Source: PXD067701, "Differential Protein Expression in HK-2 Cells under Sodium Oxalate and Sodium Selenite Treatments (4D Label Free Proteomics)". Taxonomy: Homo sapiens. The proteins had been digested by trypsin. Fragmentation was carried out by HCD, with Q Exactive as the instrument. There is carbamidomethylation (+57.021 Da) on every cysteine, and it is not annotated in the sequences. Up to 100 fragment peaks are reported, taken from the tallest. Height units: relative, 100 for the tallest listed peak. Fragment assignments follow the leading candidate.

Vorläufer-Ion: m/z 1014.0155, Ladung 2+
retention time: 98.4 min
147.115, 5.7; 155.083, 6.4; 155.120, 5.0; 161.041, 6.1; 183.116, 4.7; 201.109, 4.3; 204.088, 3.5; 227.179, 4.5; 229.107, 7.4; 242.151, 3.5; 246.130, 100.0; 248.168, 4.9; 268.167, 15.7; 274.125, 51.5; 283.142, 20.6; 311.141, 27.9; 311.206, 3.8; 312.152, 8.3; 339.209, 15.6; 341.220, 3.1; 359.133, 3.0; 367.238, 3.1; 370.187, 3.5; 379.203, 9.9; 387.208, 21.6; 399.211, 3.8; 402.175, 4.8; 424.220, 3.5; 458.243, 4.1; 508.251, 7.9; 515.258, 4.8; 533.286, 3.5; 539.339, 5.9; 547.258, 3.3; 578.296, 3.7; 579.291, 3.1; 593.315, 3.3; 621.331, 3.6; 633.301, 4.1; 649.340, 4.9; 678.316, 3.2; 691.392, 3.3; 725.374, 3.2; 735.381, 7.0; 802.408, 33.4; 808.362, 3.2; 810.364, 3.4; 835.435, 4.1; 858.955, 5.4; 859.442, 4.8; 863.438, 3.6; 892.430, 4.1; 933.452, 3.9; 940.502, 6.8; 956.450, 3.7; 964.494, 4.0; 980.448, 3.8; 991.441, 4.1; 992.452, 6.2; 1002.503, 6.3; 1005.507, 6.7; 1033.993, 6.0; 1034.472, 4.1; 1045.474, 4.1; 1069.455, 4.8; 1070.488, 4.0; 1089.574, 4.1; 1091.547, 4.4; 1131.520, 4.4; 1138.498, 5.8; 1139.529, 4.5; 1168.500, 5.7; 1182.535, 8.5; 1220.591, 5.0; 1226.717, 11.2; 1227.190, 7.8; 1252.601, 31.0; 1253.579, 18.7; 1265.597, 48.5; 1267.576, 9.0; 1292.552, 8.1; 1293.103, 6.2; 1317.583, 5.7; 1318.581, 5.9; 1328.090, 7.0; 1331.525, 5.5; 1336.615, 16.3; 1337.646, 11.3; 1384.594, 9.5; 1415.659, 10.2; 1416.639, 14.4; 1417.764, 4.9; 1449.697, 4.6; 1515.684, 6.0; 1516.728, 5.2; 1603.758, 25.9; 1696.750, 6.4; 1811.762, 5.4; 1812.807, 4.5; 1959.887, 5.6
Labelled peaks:
mz,ion
147.115,y1
242.151,internal GLA
268.167,internal LPG
283.142,a2
311.141,b2
424.220,b3
458.243,internal PVNF
533.286,y4
578.296,b5
633.301,y10(2+)
691.392,b6
802.408,y14(2+)
808.362,y6
1005.507,parent-17(2+)
1069.455,y8
1265.597,y10
1336.615,y11
1449.697,y12
1603.758,y14
Sequence: FYLPGLAPVNFCDEEKK
Posterior probability: 99%
Mods: only the fixed ones | Calculated mass: 2025.9870 Da | Precursor error: +14.5 ppm | Explained intensity: 27% | Bonds covered: 9 of 16 | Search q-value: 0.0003 | Source protein: Transmembrane 9 superfamily member 2 (TM9SF2, Q99805) | Measured neutral mass: 2026.016 Da | Termini: one end was not made by the enzyme | Stretches of unproven order: F1-Y2, P4-G5, P8-V9, N10-F11, C12-D13, E14-K16